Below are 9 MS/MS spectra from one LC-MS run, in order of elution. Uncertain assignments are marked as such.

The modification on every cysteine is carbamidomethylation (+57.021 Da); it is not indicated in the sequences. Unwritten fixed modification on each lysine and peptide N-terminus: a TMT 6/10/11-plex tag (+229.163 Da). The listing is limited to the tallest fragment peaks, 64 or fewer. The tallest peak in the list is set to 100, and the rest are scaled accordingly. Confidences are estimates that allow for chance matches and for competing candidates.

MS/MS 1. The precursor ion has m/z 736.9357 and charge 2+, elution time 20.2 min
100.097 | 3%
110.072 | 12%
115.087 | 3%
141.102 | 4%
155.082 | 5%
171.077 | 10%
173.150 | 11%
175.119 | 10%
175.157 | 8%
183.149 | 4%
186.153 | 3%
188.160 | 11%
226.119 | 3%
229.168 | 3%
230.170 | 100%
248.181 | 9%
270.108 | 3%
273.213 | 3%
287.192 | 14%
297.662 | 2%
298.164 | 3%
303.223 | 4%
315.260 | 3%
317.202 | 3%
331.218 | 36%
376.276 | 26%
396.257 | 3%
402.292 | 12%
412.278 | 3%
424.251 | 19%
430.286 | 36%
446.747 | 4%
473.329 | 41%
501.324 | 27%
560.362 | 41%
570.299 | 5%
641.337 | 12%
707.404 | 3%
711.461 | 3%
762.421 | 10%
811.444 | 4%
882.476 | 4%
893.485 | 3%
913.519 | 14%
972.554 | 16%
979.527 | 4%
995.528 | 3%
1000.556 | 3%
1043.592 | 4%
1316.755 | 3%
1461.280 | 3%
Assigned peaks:
230.170 → whole tag
303.223 → a(1)
331.218 → b(1)
376.276 → y(1)
402.292 → a(2)
412.278 → b(2)-H2O
430.286 → b(2)
473.329 → y(2)
501.324 → b(3)
560.362 → y(3)
711.461 → b(5)
762.421 → y(5)
913.519 → b(7)
972.554 → y(7)
1000.556 → b(8)
1043.592 → y(8)
Proposed peptide: TVAPISDSPK - confident
Cleavages seen: 7 of 9; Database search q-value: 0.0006; Order not fixed by the main ion series: P4-I5, S6-D7

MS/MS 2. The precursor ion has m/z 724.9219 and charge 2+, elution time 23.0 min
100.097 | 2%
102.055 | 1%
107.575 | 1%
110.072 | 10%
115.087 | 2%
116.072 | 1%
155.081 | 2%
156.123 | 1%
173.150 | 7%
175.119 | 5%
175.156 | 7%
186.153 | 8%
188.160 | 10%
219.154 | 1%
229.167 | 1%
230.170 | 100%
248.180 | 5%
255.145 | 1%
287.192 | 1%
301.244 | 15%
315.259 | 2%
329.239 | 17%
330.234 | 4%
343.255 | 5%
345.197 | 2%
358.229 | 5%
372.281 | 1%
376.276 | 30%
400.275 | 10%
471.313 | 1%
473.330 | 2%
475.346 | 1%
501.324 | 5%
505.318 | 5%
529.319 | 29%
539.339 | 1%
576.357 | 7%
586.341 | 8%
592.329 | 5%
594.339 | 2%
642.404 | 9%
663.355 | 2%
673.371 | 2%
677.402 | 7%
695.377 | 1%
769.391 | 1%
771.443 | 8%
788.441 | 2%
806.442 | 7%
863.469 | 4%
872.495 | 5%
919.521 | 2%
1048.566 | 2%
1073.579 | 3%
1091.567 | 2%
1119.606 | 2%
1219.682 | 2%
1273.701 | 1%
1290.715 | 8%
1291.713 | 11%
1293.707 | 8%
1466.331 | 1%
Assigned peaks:
102.055 → immonium E
230.170 → whole tag
301.244 → a(1)
329.239 → b(1)
372.281 → a(2)
376.276 → y(1)
400.275 → b(2)
501.324 → a(3)
505.318 → y(2)
529.319 → b(3)
576.357 → y(3)
642.404 → b(4)
677.402 → y(4)
771.443 → b(5)
788.441 → y(5)-H2O
806.442 → y(5)
872.495 → b(6)
919.521 → y(6)
1048.566 → y(7)
1119.606 → y(8)
Proposed peptide: VAEIETAEK at M+1 - confident
Cleavages seen: 8 of 8; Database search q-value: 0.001; Order not fixed by the main ion series: none

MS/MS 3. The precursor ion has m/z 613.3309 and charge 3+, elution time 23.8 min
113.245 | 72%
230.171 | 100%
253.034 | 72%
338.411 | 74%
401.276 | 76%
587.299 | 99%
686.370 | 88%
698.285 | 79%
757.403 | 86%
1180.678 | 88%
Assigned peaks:
230.171 → whole tag
587.299 → b(3)
686.370 → b(4)
757.403 → b(5)
Proposed peptide: NNEVALYNAENK at M+1 - likely

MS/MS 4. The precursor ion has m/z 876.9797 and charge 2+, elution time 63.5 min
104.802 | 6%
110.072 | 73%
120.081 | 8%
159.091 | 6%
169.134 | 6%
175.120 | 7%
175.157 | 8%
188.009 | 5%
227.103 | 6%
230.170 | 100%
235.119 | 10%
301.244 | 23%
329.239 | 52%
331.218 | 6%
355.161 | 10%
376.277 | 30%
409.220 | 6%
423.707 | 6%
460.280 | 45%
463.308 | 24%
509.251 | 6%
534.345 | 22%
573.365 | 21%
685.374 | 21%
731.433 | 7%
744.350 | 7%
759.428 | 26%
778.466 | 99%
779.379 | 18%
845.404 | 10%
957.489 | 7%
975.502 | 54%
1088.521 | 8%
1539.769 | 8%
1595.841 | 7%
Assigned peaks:
120.081 → immonium F
230.170 → whole tag
301.244 → a(1)
329.239 → b(1)
376.277 → y(1)
460.280 → b(2)
463.308 → y(2)
534.345 → y(3)
573.365 → b(3)
731.433 → a(5)
759.428 → b(5)
778.466 → y(5)
957.489 → b(7)-H2O
975.502 → b(7)
Proposed peptide: VMLGETDPFASK - confident
Cleavages seen: 8 of 11; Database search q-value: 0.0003; Order not fixed by the main ion series: G4-E5, T6-D7, P8-F9

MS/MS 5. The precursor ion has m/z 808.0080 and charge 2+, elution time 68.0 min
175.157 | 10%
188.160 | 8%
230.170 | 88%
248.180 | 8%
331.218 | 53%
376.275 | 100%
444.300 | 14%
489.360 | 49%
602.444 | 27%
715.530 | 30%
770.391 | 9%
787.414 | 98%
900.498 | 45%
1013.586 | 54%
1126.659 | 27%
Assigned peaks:
230.170 → whole tag
331.218 → b(1)
376.275 → y(1)
444.300 → b(2)
489.360 → y(2)
602.444 → y(3)
715.530 → y(4)
770.391 → b(5)-NH3
787.414 → b(5)
900.498 → b(6)
1013.586 → b(7)
1126.659 → b(8)
Proposed peptide: TINNDILLIK - confident
Cleavages seen: 7 of 9; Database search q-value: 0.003; Order not fixed by the main ion series: N3-D5

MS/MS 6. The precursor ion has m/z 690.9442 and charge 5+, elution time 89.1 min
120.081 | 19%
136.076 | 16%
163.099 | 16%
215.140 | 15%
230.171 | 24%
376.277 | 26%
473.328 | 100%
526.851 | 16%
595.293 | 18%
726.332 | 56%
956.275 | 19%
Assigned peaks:
120.081 → immonium F
136.076 → immonium Y
215.140 → internal LT
230.171 → whole tag
376.277 → y(1)
473.328 → y(2)
595.293 → b(3)
726.332 → b(4)
Proposed peptide: SDYMVGSYGPRPDEYEFLTPLEEAPK at M+2 - possible

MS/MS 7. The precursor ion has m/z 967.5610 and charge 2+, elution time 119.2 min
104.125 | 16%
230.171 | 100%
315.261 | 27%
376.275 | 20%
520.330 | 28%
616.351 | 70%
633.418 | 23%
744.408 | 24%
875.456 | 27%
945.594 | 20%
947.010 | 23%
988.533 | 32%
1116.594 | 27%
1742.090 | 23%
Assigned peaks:
230.171 → whole tag
315.261 → a(1)
376.275 → y(1)
520.330 → y(3)
616.351 → b(4)
633.418 → y(4)
744.408 → b(5)
875.456 → b(6)
945.594 → y(7)
988.533 → b(7)
1116.594 → b(8)
Proposed peptide: LSADQMLQALLGSK at M+1 - confident
Cleavages seen: 8 of 13; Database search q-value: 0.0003; Order not fixed by the main ion series: L1-D4, A9-L10, G12-S13

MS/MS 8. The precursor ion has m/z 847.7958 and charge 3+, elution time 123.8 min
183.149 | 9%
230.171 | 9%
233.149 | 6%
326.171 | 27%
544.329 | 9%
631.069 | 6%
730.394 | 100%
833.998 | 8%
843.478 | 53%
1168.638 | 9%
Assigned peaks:
230.171 → whole tag
233.149 → y(2)
326.171 → internal DIP
544.329 → b(4)
730.394 → b(6)
843.478 → b(7)
1168.638 → b(10)
Proposed peptide: VGSAADIPLDIGELDLSQLTATL - possible

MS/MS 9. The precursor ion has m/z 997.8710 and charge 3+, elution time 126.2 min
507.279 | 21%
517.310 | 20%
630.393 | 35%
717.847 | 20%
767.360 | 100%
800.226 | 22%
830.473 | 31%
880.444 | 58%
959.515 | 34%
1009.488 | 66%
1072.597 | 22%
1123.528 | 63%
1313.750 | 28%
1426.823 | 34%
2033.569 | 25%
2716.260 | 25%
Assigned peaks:
507.279 → b(2)
517.310 → y(4)
630.393 → y(5)
767.360 → b(4)
830.473 → y(7)
880.444 → b(5)
959.515 → y(8)
1009.488 → b(6)
1072.597 → y(9)
1123.528 → b(7)
1313.750 → y(11)
1426.823 → y(12)
Proposed peptide: YNMEIENLNTIILQLEAELTQLR at M+1 - confident
Cleavages seen: 12 of 22; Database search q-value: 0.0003; Order not fixed by the main ion series: Y1-N2, M3-E4, L8-I11, L13-Q14, A17-E18, T20-R23

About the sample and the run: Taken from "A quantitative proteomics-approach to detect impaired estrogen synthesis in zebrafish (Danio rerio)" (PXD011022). Organism of origin: Danio rerio. Zebrafish were exposed for 21 days to the aromatase inhibitor fadrozole at 0, 0.1, 1 and 10 µg/L in a fish short-term reproduction assay to link aromatase inhibition with reproductive effects. Liver and gonad proteomes of each sex were quantified by TMT-6plex, with the dose groups and replicates pooled into one multiplexed run per tissue. Digestion was done with trypsin. Note that the instrument was Q Exactive.